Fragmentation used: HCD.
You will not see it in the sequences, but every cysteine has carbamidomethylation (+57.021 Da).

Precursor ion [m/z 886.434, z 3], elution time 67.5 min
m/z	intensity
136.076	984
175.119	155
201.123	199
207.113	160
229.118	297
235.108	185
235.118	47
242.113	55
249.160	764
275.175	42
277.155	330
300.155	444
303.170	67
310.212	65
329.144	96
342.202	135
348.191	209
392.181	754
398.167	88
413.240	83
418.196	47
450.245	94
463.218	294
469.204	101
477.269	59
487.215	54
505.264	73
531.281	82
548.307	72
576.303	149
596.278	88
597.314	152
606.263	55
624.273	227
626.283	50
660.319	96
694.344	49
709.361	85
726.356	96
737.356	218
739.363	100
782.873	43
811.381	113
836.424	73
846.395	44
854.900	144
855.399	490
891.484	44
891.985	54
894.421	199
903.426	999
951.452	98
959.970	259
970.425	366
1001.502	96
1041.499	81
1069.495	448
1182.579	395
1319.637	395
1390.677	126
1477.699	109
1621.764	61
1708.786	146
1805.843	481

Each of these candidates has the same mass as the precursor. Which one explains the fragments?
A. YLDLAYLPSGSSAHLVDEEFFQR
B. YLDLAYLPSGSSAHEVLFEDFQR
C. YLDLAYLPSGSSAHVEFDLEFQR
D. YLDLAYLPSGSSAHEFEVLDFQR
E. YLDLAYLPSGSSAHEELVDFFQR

A (YLDLAYLPSGSSAHLVDEEFFQR).

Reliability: confident, 99%
Peak identities:
imm(Y)	136.076
y1	175.119
internal LD-28	201.123
internal AY-28	207.113
internal LD	229.118
internal AY	235.108
internal PSG	242.113
a2	249.160
b2	277.155
internal DLA	300.155
internal PSGS	329.144
internal LDL	342.202
internal LAY	348.191
b3	392.181
internal LDLA	413.240
y3	450.245
internal DLAY	463.218
a4	477.269
internal PSGSSA	487.215
b4	505.264
a5	548.307
b5	576.303
y4	597.314
y10^2	660.319
y5	726.356
b6	739.363
y13^2	782.873
y14^2	811.381
y15^2	854.900
y6	855.399
y16-18^2	894.421
y16^2	903.426
y17-17^2	951.452
y17^2	959.970
y7	970.425
y18^2	1041.499
y8	1069.495
y9	1182.579
y10	1319.637
y11	1390.677
y12	1477.699
y14	1621.764
y15	1708.786
y16	1805.843